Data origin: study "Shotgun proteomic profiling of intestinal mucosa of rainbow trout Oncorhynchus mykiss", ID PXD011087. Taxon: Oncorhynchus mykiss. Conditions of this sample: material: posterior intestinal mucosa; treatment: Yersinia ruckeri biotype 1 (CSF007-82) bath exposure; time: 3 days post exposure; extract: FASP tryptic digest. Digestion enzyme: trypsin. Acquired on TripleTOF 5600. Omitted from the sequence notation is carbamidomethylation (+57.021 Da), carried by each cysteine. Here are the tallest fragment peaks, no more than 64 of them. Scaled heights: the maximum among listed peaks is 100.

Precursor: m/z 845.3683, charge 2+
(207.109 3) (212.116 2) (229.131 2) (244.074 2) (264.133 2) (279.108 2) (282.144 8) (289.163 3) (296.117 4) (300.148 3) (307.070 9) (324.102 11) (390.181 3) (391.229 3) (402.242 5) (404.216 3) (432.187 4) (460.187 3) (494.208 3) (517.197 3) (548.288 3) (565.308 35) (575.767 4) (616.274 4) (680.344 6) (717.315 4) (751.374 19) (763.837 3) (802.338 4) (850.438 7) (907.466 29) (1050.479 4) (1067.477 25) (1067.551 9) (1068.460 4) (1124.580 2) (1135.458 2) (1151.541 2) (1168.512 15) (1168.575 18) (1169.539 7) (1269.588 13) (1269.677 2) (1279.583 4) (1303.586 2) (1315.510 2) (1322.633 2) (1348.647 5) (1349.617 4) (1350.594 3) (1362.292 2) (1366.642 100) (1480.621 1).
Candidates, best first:
1) YCPTTCGVADYLNR 99%
Molecular formula: C71H108N20O24S2
Explained intensity: 67%
Bonds covered: 11 of 13
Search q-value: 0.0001
Ion assignments:
289.163 → y2
402.242 → y3
565.308 → y4
680.344 → y5
751.374 → y6
850.438 → y7
907.466 → y8
1067.477 → y9
1269.588 → y11
1366.642 → y12
763.837 → y13(2+)
324.102 → b2
548.288 → y4-NH3
1050.479 → y9-NH3
575.767 → y10-H2O(2+)
1348.647 → y12-H2O
1349.617 → y12-NH3
460.187 → internal CPTT
616.274 → internal PTTCGV